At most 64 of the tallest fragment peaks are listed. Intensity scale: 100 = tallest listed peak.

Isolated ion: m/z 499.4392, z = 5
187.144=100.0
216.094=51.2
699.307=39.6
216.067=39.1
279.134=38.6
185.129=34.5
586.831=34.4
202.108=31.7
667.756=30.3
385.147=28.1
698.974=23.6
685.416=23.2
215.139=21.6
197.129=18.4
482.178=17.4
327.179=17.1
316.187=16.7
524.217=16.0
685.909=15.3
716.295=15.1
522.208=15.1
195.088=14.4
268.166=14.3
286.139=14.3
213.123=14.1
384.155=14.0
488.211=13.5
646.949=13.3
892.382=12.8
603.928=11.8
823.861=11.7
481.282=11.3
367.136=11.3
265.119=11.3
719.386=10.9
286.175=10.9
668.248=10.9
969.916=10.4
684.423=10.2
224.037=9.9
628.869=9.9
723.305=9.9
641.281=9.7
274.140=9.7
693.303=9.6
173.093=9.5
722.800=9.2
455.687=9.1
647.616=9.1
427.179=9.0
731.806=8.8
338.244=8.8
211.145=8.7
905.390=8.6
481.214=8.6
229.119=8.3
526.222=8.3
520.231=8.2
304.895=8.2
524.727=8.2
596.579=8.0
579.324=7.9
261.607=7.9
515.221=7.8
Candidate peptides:
1) LATIGVEYALKGDDHGHGHHGGDH (99%)
Elemental formula: C107H157N35O35
Precursor error: +0.6 ppm
Organism: Hermetia illucens
Measured neutral mass: 2492.160 Da
Peak annotations: 185.129 -> b2+, 261.607 -> y5++, 268.166 -> b3-H2O+, 286.139 -> int. GVE, 286.175 -> b3+, 367.136 -> y4-H2O+, 385.147 -> y4+, 427.179 -> y8++, 455.687 -> y9++, 488.211 -> y14+++, 515.221 -> y10-H2O++, 522.208 -> y5+, 524.217 -> y10++, 603.928 -> y17+++, 646.949 -> y18+++, 667.756 -> y13++, 698.974 -> y20+++, 699.307 -> y20+++ isotope, 716.295 -> y7+, 722.800 -> y14-H2O++, 723.305 -> y14-H2O++ isotope, 731.806 -> y14++, 823.861 -> y16++, 905.390 -> y17++, 969.916 -> y18++

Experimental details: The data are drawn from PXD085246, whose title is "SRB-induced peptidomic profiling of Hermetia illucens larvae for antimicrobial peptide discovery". The biological source of the sample is Hermetia illucens. Recorded for this sample: material: whole larvae; time: fifth-instar larvae, 24 h after challenge; treatment: untreated control; extract: 8 M urea lysate, ultrafiltration filtrate (peptides). Peptides analyzed as is, no protease digest. Fragmentation by HCD; spectra measured on Q Exactive HF-X.